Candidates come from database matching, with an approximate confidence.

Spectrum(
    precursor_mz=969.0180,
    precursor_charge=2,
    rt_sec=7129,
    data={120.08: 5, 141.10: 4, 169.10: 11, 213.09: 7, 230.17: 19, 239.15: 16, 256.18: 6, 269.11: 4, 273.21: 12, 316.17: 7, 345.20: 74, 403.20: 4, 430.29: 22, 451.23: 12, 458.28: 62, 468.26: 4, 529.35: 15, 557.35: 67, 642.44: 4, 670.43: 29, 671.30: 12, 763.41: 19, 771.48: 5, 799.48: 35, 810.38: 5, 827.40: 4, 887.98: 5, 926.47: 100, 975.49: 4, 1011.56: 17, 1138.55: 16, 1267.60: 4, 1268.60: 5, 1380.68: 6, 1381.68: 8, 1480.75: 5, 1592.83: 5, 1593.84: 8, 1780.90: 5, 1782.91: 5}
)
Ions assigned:
- y2 +SY, 269.11
- y6, 671.30
- y7 +R, 827.40
- y8 +V, 926.47
- y10 +PD, 1138.55
- y11 +E, 1267.60
- y12 +I, 1380.68
- y14 +LV, 1592.83
- b1 +[+229.1629]-D, 345.20
- b2 +L, 458.28
- b3 +V, 557.35
- b4 +I, 670.43
- b5 +E, 799.48
- b7 +PD, 1011.56
- y7-NH3, 810.38
- a2, 430.29
- a3, 529.35
- a4, 642.44
- a5, 771.48
- int(PA-CO), 141.10
- int(PA), 169.10
- int(PD), 213.09
- int(VR), 256.18
- int(PAF), 316.17
- int(PAFS), 403.20
- int(PDVR), 468.26
- F immonium, 120.08
- whole tag, 230.17
- y11 isotope, 1268.60
- y12 isotope, 1381.68
- y14 isotope, 1593.84
Peptide: [+229.1629]-DLVIEPDVRPAFSSY
How sure: 99%
PTMs: a TMT 6/10/11-plex tag on the N-terminus; Error: +3.6 ppm; Matched intensity: 87%; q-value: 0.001; Cleavage: one end was not made by the enzyme; Residues whose order the peaks leave open: P6-D7, P10-S13, S14-Y15

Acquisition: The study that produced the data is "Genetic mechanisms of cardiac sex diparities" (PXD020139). Sample organism: Mus musculus. The sample: material: heart; mixed conditions: sexes and strains or genotypes in one TMT set; fraction: 3. Enzymatic digestion was performed using trypsin. Precursors were fragmented using HCD; instrument: Q Exactive HF.